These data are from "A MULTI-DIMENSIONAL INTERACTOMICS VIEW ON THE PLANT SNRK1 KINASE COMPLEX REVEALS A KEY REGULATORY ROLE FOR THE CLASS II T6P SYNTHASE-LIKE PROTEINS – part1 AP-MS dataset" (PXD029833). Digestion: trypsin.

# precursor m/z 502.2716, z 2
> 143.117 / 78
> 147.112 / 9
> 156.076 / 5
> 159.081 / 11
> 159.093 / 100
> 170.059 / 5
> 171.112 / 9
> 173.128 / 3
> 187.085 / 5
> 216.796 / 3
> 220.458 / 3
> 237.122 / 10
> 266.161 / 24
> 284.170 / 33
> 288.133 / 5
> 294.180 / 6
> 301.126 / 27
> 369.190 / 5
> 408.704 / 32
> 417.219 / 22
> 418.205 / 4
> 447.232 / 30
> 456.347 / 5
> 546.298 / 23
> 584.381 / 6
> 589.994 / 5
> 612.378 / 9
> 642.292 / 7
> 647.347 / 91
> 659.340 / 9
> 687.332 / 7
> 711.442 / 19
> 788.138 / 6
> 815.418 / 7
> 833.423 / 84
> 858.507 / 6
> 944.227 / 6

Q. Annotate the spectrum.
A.
143.117,a2
147.112,y1
159.093,immonium W
171.112,b2
266.161,y2-H2O
284.170,y2
288.133,internal-WT
301.126,internal-YH
408.704,y6-NH3++
417.219,y6++
447.232,y3
546.298,y4
647.347,y5
815.418,y6-H2O
833.423,y6

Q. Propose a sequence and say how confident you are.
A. GIWTVYHK (prob. 0.99)